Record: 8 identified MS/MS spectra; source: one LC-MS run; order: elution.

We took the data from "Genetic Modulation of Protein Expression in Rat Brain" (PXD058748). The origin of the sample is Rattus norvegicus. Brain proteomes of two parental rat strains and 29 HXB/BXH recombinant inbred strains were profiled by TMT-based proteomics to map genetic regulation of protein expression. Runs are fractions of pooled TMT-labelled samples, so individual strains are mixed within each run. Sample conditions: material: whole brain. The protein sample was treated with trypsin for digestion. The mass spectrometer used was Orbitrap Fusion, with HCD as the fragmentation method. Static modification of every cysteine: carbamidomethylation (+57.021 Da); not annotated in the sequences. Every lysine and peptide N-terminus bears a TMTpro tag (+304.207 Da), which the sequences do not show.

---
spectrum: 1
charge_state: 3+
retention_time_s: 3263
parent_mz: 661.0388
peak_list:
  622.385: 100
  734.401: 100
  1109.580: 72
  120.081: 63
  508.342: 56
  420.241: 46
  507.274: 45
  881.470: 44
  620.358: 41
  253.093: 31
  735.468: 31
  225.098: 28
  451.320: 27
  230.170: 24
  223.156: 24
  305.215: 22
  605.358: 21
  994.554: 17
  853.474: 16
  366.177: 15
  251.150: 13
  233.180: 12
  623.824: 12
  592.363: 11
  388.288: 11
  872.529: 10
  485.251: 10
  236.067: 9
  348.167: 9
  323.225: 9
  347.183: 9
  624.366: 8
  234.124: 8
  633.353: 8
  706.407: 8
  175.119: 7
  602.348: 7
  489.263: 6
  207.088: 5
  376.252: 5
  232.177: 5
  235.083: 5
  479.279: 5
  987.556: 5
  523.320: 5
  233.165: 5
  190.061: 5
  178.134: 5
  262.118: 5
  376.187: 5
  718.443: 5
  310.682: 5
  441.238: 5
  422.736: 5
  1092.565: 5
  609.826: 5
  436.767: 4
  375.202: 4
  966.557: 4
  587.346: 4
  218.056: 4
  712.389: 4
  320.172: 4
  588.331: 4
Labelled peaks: 120.081 (imm F), 223.156 (int. HI-CO), 225.098 (int. DH-CO), 234.124 (int. NF-CO), 251.150 (int. HI), 253.093 (int. DH), 262.118 (int. NF), 305.215 (cleaved tag), 366.177 (int. LDH), 375.202 (int. INF), 376.187 (int. FLD), 420.241 (b1), 436.767 (y5++), 451.320 (y1), 479.279 (a2), 489.263 (b2-H2O), 507.274 (b2), 508.342 (y2), 592.363 (a3), 602.348 (b3-H2O), 605.358 (y3-NH3), 620.358 (b3), 622.385 (y3), 623.824 (b8++), 706.407 (a4), 718.443 (y4-NH3), 734.401 (b4), 735.468 (y4), 853.474 (a5), 872.529 (y5), 881.470 (b5), 966.557 (a6), 987.556 (y6), 994.554 (b6), 1109.580 (b7)
ID: DSINFLDHINGK (99%)

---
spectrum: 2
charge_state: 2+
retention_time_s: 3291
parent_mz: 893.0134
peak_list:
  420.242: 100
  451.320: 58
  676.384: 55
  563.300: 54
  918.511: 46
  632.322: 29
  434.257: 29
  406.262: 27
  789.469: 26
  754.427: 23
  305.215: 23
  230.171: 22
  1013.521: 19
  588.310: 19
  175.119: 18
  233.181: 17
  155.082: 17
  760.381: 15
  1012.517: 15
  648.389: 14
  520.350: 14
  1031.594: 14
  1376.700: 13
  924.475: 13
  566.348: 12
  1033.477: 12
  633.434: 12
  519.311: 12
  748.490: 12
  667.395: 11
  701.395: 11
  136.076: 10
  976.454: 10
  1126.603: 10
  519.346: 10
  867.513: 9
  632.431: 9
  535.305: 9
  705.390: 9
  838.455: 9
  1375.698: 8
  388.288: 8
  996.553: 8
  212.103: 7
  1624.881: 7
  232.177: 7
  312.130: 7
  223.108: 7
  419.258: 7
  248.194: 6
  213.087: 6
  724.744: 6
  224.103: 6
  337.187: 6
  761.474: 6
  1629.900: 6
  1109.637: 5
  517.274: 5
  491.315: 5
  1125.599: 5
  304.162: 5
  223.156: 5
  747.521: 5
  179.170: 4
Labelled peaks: 305.215 (cleaved tag), 406.262 (a1), 434.257 (b1), 451.320 (y1), 535.305 (a2), 563.300 (b2), 566.348 (y2), 648.389 (a3), 667.395 (y3), 676.384 (b3), 754.427 (y4), 761.474 (a4), 789.469 (b4), 867.513 (y5), 918.511 (b5), 996.553 (y6), 1031.594 (b6), 1109.637 (y7)
ID: EELIEISTDK (99%)

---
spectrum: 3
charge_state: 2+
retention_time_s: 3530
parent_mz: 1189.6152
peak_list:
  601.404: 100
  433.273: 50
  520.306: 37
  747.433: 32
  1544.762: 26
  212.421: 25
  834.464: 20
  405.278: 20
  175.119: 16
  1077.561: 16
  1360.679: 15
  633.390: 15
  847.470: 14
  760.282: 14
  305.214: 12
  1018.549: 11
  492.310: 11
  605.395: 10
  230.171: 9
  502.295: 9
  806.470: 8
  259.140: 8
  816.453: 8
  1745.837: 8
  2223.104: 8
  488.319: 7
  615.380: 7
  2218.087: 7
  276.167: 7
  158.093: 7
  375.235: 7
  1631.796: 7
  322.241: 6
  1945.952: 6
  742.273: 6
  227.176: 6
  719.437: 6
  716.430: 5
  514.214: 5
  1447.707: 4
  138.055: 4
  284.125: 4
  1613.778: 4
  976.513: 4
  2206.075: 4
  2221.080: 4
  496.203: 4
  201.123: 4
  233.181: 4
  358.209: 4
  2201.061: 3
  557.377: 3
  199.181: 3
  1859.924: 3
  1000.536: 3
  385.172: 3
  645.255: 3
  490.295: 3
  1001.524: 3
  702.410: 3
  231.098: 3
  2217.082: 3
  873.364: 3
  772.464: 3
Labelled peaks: 158.093 (y1-NH3), 175.119 (y1), 199.181 (int. LL-CO), 201.123 (int. SL), 227.176 (int. LL), 231.098 (int. ET), 259.140 (y2-NH3), 276.167 (y2), 284.125 (int. PGE), 305.214 (cleaved tag), 358.209 (y3-NH3), 375.235 (y3), 385.172 (int. PGET), 405.278 (a1), 433.273 (b1), 488.319 (y4), 492.310 (a2), 502.295 (b2-H2O), 514.214 (int. PGETE), 520.306 (b2), 601.404 (y5), 605.395 (a3), 615.380 (b3-H2O), 633.390 (b3), 645.255 (int. PGETEM), 716.430 (y6), 719.437 (a4), 747.433 (b4), 806.470 (a5), 816.453 (b5-H2O), 834.464 (b5), 847.470 (y7), 976.513 (y8), 1000.536 (b7-H2O), 1001.524 (b7-NH3), 1018.549 (b7), 1077.561 (y9), 1360.679 (y12), 1447.707 (y13), 1544.762 (y14), 1613.778 (y15-H2O), 1631.796 (y15), 1745.837 (y16), 1945.952 (y18)
ID: QSLNSPSPGETEMDLLVTR (99%)

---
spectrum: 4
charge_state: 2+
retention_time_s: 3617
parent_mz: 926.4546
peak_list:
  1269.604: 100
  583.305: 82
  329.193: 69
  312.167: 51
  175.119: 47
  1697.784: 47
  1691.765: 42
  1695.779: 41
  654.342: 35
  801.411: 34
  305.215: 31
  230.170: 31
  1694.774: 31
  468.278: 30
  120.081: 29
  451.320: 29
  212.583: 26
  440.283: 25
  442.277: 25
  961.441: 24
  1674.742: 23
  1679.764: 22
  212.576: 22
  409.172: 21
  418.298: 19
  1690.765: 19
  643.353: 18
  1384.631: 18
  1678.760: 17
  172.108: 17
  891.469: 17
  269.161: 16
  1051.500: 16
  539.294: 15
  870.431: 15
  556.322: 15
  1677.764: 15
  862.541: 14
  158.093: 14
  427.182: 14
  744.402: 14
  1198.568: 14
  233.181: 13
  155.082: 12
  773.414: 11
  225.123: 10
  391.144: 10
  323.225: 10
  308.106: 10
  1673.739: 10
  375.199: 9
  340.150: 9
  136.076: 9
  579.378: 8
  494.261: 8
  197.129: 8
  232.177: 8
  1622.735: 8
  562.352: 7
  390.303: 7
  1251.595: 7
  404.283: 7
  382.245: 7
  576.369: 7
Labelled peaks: 120.081 (imm F), 136.076 (imm Y), 155.082 (int. PG), 158.093 (y1-NH3), 175.119 (y1), 305.215 (cleaved tag), 308.106 (int. FC), 312.167 (y3-NH3), 329.193 (y3), 440.283 (a1), 442.277 (y4), 468.278 (b1), 539.294 (y5-NH3), 556.322 (y5), 583.305 (b2), 643.353 (y6), 654.342 (b3), 744.402 (y7), 773.414 (a4), 801.411 (b4), 891.469 (y8), 961.441 (b5), 1051.500 (y9), 1198.568 (y10), 1251.595 (y11-H2O), 1269.604 (y11), 1384.631 (y12)
ID: YDAFCFTSNLPGR (99%)

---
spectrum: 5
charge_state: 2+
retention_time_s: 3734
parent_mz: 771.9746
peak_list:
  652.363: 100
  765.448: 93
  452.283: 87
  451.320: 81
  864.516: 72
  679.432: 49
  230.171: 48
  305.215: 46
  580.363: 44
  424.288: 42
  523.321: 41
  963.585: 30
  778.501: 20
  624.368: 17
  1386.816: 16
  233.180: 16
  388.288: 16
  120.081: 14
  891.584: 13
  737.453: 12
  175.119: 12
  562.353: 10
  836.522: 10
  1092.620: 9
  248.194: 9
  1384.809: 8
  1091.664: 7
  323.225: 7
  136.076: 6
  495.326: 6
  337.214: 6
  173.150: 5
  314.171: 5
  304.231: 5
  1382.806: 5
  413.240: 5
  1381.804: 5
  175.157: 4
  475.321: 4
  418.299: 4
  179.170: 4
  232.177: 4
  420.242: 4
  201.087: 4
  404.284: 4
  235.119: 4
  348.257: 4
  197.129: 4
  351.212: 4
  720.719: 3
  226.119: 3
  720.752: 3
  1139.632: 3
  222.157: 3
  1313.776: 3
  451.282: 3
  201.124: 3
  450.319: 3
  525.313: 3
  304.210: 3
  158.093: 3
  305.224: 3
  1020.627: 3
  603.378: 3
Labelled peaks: 120.081 (imm F), 201.087 (int. AE), 305.215 (cleaved tag), 314.171 (int. AEL), 413.240 (int. AELV), 424.288 (a1), 451.320 (y1), 452.283 (b1), 495.326 (a2), 523.321 (b2), 562.353 (y2-H2O), 580.363 (y2), 624.368 (a3), 652.363 (b3), 679.432 (y3), 737.453 (a4), 765.448 (b4), 778.501 (y4), 836.522 (a5), 864.516 (b5), 891.584 (y5), 963.585 (b6), 1020.627 (y6), 1091.664 (y7), 1092.620 (b7)
ID: FAELVVEK (99%)

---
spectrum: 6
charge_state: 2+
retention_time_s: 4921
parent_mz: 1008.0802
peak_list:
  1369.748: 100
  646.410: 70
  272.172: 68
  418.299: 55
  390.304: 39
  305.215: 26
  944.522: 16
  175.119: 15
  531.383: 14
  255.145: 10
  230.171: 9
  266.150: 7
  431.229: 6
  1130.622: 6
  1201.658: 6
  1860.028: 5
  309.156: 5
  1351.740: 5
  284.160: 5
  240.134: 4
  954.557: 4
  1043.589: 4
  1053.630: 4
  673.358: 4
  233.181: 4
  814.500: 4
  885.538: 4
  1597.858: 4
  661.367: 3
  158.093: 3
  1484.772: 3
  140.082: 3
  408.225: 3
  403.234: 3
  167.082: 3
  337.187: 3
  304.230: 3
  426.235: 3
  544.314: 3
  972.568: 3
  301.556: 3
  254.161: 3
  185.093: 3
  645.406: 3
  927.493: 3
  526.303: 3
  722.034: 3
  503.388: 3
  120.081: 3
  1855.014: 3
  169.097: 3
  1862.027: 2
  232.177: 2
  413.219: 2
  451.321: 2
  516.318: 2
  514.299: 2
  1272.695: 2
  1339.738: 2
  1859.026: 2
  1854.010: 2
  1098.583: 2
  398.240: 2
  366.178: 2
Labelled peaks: 120.081 (imm F), 158.093 (y1-NH3), 167.082 (int. PS-H2O), 169.097 (int. PA), 175.119 (y1), 185.093 (int. PS), 240.134 (int. PAA), 254.161 (y2-H2O), 255.145 (y2-NH3), 266.150 (int. SVP-H2O), 272.172 (y2), 284.160 (int. SVP), 305.215 (cleaved tag), 390.304 (a1), 418.299 (b1), 426.235 (int. PAASV), 431.229 (int. PSVF), 503.388 (a2), 514.299 (y4), 531.383 (b2), 544.314 (int. PSVFI), 646.410 (b3), 661.367 (y5), 673.358 (int. PSVFIE), 814.500 (b5), 885.538 (b6), 927.493 (y8-NH3), 944.522 (y8), 954.557 (b7-H2O), 972.568 (b7), 1043.589 (y9), 1053.630 (b8-H2O), 1130.622 (y10), 1201.658 (y11), 1272.695 (y12), 1351.740 (y13-H2O), 1369.748 (y13), 1484.772 (y14), 1597.858 (y15)
ID: ILDPAASVPSVFIEPR (99%)

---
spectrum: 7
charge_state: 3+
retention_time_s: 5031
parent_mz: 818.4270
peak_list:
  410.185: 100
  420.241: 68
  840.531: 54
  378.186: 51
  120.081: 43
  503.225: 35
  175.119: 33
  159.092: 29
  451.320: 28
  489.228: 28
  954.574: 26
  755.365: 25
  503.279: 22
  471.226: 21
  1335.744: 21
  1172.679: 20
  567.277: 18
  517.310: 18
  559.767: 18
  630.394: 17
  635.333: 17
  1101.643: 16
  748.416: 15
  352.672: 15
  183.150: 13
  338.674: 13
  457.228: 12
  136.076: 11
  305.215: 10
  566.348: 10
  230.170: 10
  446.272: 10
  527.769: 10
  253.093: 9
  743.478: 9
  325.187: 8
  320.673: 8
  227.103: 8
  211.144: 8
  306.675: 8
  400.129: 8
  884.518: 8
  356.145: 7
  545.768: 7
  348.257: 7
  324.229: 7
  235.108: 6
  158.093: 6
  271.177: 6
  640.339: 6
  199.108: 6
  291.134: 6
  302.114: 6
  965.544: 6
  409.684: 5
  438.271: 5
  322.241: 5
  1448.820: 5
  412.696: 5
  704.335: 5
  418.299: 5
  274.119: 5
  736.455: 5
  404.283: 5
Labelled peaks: 120.081 (imm F), 136.076 (imm Y), 158.093 (y1-NH3), 159.092 (imm W), 175.119 (y1), 183.150 (int. PL-CO), 211.144 (int. PL), 235.108 (int. YA), 253.093 (int. HD), 271.177 (y2-NH3), 274.119 (int. DW-CO), 302.114 (int. DW), 305.215 (cleaved tag), 324.229 (int. PLL), 325.187 (int. NPL), 352.672 (b3++), 400.129 (int. M(ox)HD), 410.185 (b4++), 420.241 (b1), 438.271 (int. NPLL), 446.272 (y4), 503.225 (b5++), 503.279 (b2-CH4SO), 517.310 (y5), 559.767 (b6++), 567.277 (b2), 630.394 (y6), 640.339 (b3-CH4SO), 704.335 (b3), 743.478 (y7), 755.365 (b4-CH4SO), 840.531 (y8), 954.574 (y9), 1101.643 (y10), 1172.679 (y11), 1335.744 (y12), 1448.820 (y13)
ID: DM(ox)HDWLYAFNPLLAGTIR (99%)

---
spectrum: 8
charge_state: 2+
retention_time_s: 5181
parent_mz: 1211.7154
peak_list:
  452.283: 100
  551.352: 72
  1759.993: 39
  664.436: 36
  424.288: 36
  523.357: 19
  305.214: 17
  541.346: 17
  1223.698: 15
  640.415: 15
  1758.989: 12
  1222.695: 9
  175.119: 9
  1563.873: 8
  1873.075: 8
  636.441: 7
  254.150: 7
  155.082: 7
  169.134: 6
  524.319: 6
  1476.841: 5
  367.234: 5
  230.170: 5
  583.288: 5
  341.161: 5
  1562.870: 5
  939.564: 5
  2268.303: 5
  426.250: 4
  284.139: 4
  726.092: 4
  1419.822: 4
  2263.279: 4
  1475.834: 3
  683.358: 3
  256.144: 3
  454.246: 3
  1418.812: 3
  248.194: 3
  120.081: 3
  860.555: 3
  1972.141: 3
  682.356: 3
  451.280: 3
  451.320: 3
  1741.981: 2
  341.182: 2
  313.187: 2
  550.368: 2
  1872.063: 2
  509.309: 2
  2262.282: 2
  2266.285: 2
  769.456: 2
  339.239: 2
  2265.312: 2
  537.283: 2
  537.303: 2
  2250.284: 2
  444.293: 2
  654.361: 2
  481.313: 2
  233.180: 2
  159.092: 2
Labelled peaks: 120.081 (imm F), 155.082 (int. GP), 159.092 (imm W), 175.119 (y1), 254.150 (int. GPV), 256.144 (int. PW-CO), 284.139 (int. PW), 305.214 (cleaved tag), 341.161 (int. PWG), 341.182 (int. PVSG), 367.234 (int. PGVI), 424.288 (a1), 444.293 (y4), 452.283 (b1), 454.246 (int. PWGI), 523.357 (a2), 524.319 (y5-NH3), 537.283 (int. PVPWG), 537.303 (int. PVSGPV), 541.346 (y5), 551.352 (b2), 583.288 (int. PWGIE), 636.441 (a3), 640.415 (y6), 664.436 (b3), 682.356 (int. PWGIEV), 769.456 (y7), 860.555 (b5), 939.564 (y9), 1222.695 (y11), 1418.812 (y13), 1419.822 (y13 13C), 1475.834 (y14), 1476.841 (y14 13C), 1562.870 (y15), 1563.873 (y15 13C), 1758.989 (y17), 1872.063 (y18)
ID: FVLPVSGPVPWGIEVPGVIR (99%)